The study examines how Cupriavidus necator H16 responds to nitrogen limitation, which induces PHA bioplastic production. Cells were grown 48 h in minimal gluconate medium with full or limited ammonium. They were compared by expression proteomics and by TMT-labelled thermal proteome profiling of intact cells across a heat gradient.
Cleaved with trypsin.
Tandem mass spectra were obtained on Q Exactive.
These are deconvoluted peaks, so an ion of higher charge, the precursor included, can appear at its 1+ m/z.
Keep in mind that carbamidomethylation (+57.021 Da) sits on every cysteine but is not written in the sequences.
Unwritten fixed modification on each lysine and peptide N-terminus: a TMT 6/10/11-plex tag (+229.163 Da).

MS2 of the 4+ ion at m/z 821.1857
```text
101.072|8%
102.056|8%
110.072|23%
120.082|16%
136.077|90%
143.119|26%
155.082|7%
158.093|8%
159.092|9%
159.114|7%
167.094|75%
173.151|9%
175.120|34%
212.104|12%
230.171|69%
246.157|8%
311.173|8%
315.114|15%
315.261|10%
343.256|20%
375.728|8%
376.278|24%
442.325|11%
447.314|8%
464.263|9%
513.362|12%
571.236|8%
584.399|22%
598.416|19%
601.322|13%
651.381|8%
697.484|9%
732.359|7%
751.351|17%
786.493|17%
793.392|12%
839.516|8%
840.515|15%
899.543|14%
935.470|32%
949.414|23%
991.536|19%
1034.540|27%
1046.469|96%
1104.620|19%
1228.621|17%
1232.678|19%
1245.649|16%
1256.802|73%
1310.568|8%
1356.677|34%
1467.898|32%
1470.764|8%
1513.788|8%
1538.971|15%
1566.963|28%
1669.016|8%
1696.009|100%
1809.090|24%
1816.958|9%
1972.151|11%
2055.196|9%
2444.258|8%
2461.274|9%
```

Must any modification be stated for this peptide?
No, there is none to report.

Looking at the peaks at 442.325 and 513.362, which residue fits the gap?
The separation is 71.037, consistent with alanine (A) at residue mass 71.037.

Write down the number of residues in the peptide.
25 residues in total.

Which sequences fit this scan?
IVAALSDKPNVEIYTYPGCMHAFAR (prob. 99%)

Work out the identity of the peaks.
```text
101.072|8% ?
102.056|8% imm E
110.072|23% imm H
120.082|16% imm F
136.077|90% imm Y
143.119|26% ?
155.082|7% internal-PG
158.093|8% y1-NH3
159.092|9% ?
159.114|7% ?
167.094|75% ?
173.151|9% ?
175.120|34% y1
212.104|12% internal-PN
230.171|69% cleaved tag
246.157|8% y2
311.173|8% internal-PNV
315.114|15% internal-PGC
315.261|10% a1
343.256|20% b1
375.728|8% ?
376.278|24% ?
442.325|11% b2
447.314|8% ?
464.263|9% y4
513.362|12% b3
571.236|8% ?
584.399|22% b4
598.416|19% ?
601.322|13% y5
651.381|8% ?
697.484|9% b5
732.359|7% y6
751.351|17% ?
786.493|17% ?
793.392|12% ?
839.516|8% ?
840.515|15% ?
899.543|14% b7
935.470|32% ?
949.414|23% y8
991.536|19% ?
1034.540|27% ?
1046.469|96% y9
1104.620|19% ?
1228.621|17% ?
1232.678|19% ?
1245.649|16% ?
1256.802|73% b8
1310.568|8% ?
1356.677|34% ?
1467.898|32% b10
1470.764|8% ?
1513.788|8% ?
1538.971|15% a11
1566.963|28% b11
1669.016|8% ?
1696.009|100% b12
1809.090|24% b13
1816.958|9% ?
1972.151|11% b14
2055.196|9% b15-H2O
2444.258|8% ?
2461.274|9% ?
```